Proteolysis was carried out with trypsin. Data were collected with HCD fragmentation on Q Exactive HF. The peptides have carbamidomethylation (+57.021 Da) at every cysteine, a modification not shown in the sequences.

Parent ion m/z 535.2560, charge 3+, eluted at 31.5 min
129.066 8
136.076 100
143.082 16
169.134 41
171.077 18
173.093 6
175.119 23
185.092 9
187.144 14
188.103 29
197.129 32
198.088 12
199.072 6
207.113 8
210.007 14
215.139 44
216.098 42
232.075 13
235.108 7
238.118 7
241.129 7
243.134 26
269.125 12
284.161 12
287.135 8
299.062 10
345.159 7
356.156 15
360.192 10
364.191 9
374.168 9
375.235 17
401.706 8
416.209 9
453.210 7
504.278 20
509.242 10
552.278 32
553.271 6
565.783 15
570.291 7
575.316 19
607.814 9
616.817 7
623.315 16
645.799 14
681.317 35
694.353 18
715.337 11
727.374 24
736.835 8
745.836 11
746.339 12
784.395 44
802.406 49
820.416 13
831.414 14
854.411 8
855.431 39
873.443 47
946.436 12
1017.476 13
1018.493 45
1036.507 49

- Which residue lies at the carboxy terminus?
  Arginine, i.e. R.

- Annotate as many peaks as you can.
  y1 +R (175.119); y5 (623.315); y6 +A (694.353); y7 +H (831.414); y7++ (416.209); y8 +D (946.436); y9 +A (1017.476); y9++ (509.242); y10++ +L (565.783); y11++ +C (645.799); y12++ +A (681.317); y13++ +E (745.836); b2 +LE (243.134); y13-H2O++ (736.835); a2 (215.139); int ACL (345.159); immonium Y (136.076); y13++ isotope (746.339)

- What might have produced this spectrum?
  LEACLADHAGEYVR
How sure: 99%
Other contenders: none found